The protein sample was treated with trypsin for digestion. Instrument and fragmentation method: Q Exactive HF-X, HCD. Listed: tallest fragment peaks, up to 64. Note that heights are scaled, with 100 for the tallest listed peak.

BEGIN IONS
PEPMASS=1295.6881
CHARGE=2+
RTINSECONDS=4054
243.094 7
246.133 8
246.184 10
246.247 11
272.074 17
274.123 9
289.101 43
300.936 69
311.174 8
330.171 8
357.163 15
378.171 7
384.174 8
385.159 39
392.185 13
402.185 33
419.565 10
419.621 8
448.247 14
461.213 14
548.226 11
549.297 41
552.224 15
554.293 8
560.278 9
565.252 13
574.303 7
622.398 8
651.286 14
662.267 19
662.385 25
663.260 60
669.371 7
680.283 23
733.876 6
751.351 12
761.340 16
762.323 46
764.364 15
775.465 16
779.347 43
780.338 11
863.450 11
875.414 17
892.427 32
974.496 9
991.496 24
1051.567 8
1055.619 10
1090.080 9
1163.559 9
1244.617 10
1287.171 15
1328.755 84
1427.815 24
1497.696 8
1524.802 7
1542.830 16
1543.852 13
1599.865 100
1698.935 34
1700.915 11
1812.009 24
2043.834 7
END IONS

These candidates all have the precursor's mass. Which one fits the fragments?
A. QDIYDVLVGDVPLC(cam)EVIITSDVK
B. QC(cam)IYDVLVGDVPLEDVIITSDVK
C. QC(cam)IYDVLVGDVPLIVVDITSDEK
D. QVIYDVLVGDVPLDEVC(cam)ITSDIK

QC(cam)IYDVLVGDVPLEDVIITSDVK, choice B. How many b and y ions match? 5 for A, 19 for B, 14 for C and 0 for D.

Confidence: 99%
Labelled peaks: y2 (246.184), y4 (448.247), y5 (549.297), y6 (662.385), y7 (775.465), y12 (1328.755), y13 (1427.815), y14 (1542.830), y15 (1599.865), y16 (1698.935), y17 (1812.009), b2 (289.101), b3 (402.185), b4 (565.252), b5 (680.283), b6 (779.347), b7 (892.427), b8 (991.496), b10 (1163.559), y14-H2O (1524.802), b2-NH3 (272.074), b3-H2O (384.174), b3-NH3 (385.159), b4-NH3 (548.226), b5-H2O (662.267), b5-NH3 (663.260), b6-H2O (761.340), b6-NH3 (762.323), b7-NH3 (875.414), b11-H2O (1244.617), a6 (751.351), prec-NH3^2 (1287.171), C(cam)I internal (274.123), YDV internal (378.171), IYD internal (392.185)